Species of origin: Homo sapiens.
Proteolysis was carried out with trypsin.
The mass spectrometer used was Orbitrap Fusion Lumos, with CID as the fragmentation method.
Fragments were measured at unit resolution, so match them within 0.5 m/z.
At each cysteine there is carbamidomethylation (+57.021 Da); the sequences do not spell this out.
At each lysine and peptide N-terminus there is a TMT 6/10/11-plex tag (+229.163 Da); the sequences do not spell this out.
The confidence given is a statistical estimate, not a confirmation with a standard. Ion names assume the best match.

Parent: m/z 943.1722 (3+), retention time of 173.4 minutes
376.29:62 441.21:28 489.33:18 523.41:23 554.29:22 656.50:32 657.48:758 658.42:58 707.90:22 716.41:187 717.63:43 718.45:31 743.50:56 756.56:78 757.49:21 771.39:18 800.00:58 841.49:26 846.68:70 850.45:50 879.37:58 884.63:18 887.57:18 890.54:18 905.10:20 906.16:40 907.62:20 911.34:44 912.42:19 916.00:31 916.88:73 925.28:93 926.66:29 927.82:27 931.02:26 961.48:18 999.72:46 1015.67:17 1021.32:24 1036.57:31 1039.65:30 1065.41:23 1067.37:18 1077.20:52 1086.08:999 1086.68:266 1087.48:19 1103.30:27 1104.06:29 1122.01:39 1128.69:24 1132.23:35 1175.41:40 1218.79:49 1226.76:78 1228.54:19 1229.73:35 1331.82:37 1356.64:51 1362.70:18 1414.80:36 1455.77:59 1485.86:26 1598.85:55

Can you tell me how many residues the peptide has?
Peptide length = 21 residues.

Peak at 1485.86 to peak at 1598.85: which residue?
The spacing of 112.99 matches leucine or isoleucine (L/I), whose residue mass is 113.08.

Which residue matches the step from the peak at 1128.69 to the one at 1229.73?
Delta = 101.04; match: threonine (T) (residue mass 101.05).

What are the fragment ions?
y1 (376.29), y4 (657.48), y5 (756.56), y6 (884.63), y7 (999.72), y8 (1128.69), y9 (1229.73), b4 (716.41), b7 (1039.65), b10 (1414.80), b11 (1485.86), b11^2 (743.50), b12 (1598.85), b12^2 (800.00), b13^2 (850.45), b16^2 (1036.57), b17^2 (1086.08), b20^2 (1226.76), b13-18^2 (841.49), b17-18^2 (1077.20), y4 iso1 (658.42), y5 iso1 (757.49)

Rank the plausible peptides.
NVCLPPEM[+15.9949]EVALTEDQVPALK 99%

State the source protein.
Microtubule-associated protein 4 (MAP4, P27816), residues 533 to 553.